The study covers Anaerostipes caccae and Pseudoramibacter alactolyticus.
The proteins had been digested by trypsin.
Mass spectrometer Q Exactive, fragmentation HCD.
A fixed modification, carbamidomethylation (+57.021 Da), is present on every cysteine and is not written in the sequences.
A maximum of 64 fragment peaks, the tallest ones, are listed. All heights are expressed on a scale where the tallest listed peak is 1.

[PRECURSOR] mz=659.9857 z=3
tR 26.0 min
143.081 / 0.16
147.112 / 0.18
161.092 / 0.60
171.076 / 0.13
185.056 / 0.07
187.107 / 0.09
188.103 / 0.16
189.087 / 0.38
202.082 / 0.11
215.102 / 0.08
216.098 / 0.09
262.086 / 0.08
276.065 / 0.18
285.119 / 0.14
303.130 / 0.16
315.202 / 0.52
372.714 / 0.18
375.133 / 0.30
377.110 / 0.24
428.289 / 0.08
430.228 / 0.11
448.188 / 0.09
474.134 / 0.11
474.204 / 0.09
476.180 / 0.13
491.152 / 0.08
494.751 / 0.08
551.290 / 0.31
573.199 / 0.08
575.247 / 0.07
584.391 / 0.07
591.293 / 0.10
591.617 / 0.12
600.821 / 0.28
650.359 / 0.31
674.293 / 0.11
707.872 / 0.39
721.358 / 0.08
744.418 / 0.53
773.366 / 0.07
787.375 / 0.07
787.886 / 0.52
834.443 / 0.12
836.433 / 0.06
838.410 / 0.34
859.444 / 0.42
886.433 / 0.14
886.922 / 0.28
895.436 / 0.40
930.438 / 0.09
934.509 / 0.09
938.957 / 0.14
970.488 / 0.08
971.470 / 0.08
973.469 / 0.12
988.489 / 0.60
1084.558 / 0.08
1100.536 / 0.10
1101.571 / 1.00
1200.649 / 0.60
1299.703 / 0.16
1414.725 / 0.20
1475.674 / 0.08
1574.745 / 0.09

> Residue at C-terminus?
Residue: lysine (K).

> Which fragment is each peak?
147.112 y1; 161.092 a2; 171.076 b2-H2O; 187.107 int(DV-CO); 188.103 int(NT-CO); 189.087 b2; 202.082 int(SN); 215.102 int(DV); 216.098 int(NT); 262.086 int(TC); 276.065 int(CD); 285.119 b3-H2O; 303.130 b3; 315.202 y3; 372.714 y6++; 375.133 int(CDV); 377.110 int(TCD); 428.289 y4; 430.228 y7++; 474.204 int(CDVV); 476.180 int(TCDV); 494.751 y8++; 551.290 y9++; 584.391 y5; 600.821 y10++; 650.359 y11++; 707.872 y12++; 744.418 y6; 787.886 y13++; 838.410 y14++; 859.444 y7; 886.433 y15-H2O++; 886.922 y15-NH3++; 895.436 y15++; 930.438 y16-NH3++; 938.957 y16++; 970.488 y8-H2O; 971.470 y8-NH3; 988.489 y8; 1084.558 y9-NH3; 1101.571 y9; 1200.649 y10; 1299.703 y11; 1414.725 y12

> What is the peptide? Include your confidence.
TSNTCDVVLEDCRIPAK
P(correct): 0.99
Competing matches: n/a

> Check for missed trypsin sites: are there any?
1, located after R13.

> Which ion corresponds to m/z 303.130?
The signal at m/z 303.130 corresponds to b3, namely the first 3 residues (TSN), charge 1+.

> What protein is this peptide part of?
Acyl-CoA dehydrogenase, C-terminal domain protein (ANACAC_01346, B0MCQ4, Anaerostipes caccae), residues 204 to 220.